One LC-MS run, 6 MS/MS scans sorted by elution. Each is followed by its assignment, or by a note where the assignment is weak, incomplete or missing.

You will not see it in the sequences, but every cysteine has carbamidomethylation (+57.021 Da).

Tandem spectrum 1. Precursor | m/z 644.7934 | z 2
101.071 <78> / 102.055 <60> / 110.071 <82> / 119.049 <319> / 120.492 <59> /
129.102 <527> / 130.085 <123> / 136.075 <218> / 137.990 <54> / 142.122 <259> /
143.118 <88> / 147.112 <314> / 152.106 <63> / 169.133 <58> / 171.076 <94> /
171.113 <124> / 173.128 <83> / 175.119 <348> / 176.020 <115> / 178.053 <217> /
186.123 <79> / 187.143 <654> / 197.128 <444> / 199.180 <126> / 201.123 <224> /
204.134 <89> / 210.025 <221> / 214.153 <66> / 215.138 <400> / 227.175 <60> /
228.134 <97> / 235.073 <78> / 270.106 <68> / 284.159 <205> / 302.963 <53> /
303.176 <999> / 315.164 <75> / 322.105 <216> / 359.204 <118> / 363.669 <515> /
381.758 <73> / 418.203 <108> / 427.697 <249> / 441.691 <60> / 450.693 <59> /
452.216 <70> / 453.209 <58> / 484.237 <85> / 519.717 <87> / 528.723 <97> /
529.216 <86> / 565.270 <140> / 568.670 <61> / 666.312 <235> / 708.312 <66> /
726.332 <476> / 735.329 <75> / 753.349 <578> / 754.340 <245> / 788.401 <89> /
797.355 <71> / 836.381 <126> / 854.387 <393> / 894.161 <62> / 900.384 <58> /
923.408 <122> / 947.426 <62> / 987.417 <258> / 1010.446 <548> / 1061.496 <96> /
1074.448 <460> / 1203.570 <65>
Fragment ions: 175.119 y1+ +R | 303.176 y2+ +Q | 418.203 y3+ +D | 565.270 y4+ +F | 666.312 y5+ +T | 753.349 y6+ +S | 900.384 y7+ +M[Oxidation] | 450.693 y7++ | 987.417 y8+ +S | 1074.448 y9+ +S | 215.138 b2+ +LT | 836.381 y7-CH4SO+ | 441.691 y7-H2O++ | 1010.446 y9-CH4SO+ | 528.723 y9-H2O++ | 529.216 y9-NH3++ | 197.128 b2-H2O+ | 284.159 b3-H2O+ | 187.143 a2+ | 322.105 int(SSM[Oxidation]) | 101.071 imm Q
Call: LTSSM[Oxidation]STFDQR (0.99)
Calculated mass: 1287.5765 Da
Share of listed intensity explained: 46%
Protein match: Coactosin (DDB_G0295683, B0G198)
Residues: 125-135
Neutral mass: 1287.572 Da
Residues the ladder does not order: L1-T2

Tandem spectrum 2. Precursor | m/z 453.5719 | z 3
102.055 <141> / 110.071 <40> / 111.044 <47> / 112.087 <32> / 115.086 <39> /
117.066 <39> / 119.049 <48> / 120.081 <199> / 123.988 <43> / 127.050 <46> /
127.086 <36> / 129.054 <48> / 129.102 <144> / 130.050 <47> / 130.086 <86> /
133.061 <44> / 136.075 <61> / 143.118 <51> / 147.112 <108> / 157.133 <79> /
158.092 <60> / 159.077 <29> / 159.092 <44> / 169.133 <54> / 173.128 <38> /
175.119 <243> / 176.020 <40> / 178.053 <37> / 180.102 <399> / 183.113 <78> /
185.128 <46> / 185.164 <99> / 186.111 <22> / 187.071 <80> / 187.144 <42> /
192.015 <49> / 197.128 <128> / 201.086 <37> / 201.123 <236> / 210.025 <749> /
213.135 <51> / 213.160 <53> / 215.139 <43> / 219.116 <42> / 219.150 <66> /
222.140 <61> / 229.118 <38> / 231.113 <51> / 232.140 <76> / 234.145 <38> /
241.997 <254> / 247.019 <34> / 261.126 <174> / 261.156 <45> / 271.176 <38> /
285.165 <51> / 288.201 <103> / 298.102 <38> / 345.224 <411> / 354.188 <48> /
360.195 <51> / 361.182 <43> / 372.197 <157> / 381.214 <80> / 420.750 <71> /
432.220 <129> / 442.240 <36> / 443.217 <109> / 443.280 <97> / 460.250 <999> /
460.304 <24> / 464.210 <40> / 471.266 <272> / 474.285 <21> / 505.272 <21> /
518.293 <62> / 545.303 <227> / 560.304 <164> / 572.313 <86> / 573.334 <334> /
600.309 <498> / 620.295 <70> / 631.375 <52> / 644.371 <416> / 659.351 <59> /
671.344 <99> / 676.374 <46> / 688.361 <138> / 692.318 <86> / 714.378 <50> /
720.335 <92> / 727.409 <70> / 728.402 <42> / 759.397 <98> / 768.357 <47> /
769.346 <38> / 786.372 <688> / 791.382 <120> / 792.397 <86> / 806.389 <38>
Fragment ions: no assignments
Call: no reliable match
Neutral mass: 1357.694 Da

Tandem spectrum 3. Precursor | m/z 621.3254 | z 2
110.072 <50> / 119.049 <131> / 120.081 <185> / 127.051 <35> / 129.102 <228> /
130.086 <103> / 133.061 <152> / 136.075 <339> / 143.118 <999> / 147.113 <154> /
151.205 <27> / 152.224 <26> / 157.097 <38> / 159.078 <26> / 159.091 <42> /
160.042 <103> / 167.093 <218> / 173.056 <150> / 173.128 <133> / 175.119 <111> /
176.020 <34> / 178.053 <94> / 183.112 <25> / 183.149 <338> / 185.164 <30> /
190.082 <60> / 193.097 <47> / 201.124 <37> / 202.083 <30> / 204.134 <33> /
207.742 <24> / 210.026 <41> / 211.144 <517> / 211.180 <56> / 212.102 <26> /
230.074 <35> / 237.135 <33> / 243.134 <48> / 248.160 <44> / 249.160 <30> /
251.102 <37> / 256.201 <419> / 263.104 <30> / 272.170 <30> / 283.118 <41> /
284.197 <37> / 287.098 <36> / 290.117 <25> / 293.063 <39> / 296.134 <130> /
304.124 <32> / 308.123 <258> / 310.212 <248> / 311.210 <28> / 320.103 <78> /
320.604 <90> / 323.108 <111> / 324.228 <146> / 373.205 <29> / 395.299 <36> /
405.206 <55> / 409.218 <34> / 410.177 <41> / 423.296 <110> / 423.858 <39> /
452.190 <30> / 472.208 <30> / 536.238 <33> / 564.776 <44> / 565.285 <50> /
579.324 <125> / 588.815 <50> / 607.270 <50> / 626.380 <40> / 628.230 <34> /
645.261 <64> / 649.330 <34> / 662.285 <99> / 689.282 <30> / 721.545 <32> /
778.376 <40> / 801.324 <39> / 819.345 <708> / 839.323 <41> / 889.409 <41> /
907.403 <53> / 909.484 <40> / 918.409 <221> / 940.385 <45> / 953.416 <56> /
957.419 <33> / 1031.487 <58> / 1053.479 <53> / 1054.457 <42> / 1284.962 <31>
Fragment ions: 147.113 y1+ +K | 405.206 y4+ +SGN | 607.270 y6+ +SD | 819.345 y8+ +PD | 410.177 y8++ | 918.409 y9+ +V | 1031.487 y10+ +I | 564.776 y11++ +P | 211.144 b2+ +IP | 324.228 b3+ +I | 423.296 b4+ +V | 129.102 y1-H2O+ | 130.086 y1-NH3+ | 801.324 y8-H2O+ | 183.149 a2+ | 395.299 a4+ | 310.212 int(PIV)
Call: IPIVPDSDSGNK (0.85)
Calculated mass: 1240.6299 Da
Share of listed intensity explained: 34%
Protein match: Ras-related protein Rab-21 (rab21, P34142)
Residues: 194-205
Neutral mass: 1240.636 Da
Residues the ladder does not order: P5-D6, S7-D8, S9-N11

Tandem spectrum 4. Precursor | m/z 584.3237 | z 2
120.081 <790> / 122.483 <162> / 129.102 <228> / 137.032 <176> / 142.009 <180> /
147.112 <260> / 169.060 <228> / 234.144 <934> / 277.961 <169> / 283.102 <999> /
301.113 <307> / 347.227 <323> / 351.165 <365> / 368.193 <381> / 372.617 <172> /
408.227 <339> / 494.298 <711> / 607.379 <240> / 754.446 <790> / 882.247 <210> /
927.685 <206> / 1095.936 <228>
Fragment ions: 147.112 y1+ +K | 234.144 y2+ +S | 347.227 y3+ +I | 494.298 y4+ +F | 607.379 y5+ +I | 754.446 y6+ +F | 301.113 b3+ +EGN | 129.102 y1-H2O+ | 169.060 b2-H2O+ | 283.102 b3-H2O+ | 408.227 int(FIF) | 120.081 imm F
Call: EGNIFIFISK (0.99)
Calculated mass: 1166.6336 Da
Share of listed intensity explained: 73%
Protein match: Cytochrome c oxidase subunit 1+2 (cox1/2, O21042)
Residues: 15-24
Neutral mass: 1166.633 Da
Residues the ladder does not order: E1-N3

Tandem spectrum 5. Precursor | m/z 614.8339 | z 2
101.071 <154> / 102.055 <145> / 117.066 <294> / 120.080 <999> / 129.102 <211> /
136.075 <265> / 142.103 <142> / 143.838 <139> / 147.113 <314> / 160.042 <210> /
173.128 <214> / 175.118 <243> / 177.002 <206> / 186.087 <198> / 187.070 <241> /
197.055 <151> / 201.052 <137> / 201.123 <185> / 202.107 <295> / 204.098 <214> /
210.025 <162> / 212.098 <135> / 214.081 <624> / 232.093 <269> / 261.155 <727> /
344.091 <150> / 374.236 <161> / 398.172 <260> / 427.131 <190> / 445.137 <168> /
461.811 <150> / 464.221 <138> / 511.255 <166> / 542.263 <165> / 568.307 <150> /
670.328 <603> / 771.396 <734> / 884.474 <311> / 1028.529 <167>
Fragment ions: no assignments
Call: unidentified
Neutral mass: 1227.653 Da

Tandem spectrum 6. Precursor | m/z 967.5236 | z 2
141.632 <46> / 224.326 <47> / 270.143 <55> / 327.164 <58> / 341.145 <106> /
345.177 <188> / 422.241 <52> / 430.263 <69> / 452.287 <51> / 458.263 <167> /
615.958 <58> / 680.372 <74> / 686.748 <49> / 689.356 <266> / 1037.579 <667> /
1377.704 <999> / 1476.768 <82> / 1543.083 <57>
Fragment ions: 680.372 y6+ | 1037.579 y9+ +PFI | 1377.704 y12+ +PQD | 689.356 y12++ | 1476.768 y13+ +V | 345.177 b4+ | 458.263 b5+ +I | 270.143 b3-H2O+ | 327.164 b4-H2O+ | 430.263 a5+ | 341.145 int(PQD)
Call: SSLGIVPQDPFIFSGTIR (0.90)
Calculated mass: 1933.0309 Da
Share of listed intensity explained: 88%
Neutral mass: 1933.033 Da
Residues the ladder does not order: S1-G4, P7-D9, P10-I12, F13-R18

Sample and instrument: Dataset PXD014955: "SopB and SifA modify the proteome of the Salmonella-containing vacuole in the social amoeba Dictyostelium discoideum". The study covers Dictyostelium discoideum and Salmonella enterica subsp. enterica serovar Typhimurium str. 14028S. Digestion enzyme: trypsin. Acquisition details: instrument Q Exactive, fragmentation HCD.